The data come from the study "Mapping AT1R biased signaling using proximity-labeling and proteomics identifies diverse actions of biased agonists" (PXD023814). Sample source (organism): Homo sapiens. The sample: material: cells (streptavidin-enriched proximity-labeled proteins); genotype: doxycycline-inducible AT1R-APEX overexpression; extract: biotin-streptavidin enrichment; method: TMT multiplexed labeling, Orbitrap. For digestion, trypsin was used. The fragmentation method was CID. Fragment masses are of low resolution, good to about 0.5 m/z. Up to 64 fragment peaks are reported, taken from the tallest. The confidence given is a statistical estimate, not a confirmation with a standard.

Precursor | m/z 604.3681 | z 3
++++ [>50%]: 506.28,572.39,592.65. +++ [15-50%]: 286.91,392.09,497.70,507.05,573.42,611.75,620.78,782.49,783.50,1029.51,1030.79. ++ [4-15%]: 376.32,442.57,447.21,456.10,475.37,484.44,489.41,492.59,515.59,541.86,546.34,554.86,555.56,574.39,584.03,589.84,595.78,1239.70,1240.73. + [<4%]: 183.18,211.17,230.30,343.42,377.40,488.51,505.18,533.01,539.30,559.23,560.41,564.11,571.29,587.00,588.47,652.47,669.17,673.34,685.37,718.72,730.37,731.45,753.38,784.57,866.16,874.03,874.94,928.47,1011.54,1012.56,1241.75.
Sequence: [+229.1629]-VMVNGPTTPIPVK[+229.1629], secure
Formula: C77[13C]8H145N17[15N]2O21S | Precursor error: +1.8 ppm | Share of listed intensity explained: 59% | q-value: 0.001 | Source protein: Pyruvate carboxylase, mitochondrial (PC, P11498) | Position in protein: 507-519 | Measured neutral mass: 1810.082 Da | Termini: one end was not made by the enzyme
Explained peaks: y1 (376.32), y2 (475.37), y3 (572.39), y3^2 (286.91), y4 (685.37), y4^2 (343.42), y5 (782.49), y5^2 (392.09), y6^2 (442.57), b3 (559.23), b4 (673.34), b5 (730.37), b7 (928.47), b8 (1029.51), b8^2 (515.59), b10 (1239.70), b10^2 (620.78), b8-H2O (1011.54), b8-H2O^2 (506.28), b9-H2O^2 (554.86), b10-H2O^2 or b10-NH3^2 (611.75), y1 iso1 (377.40), y3 iso1 (573.42), y5 iso1 (783.50)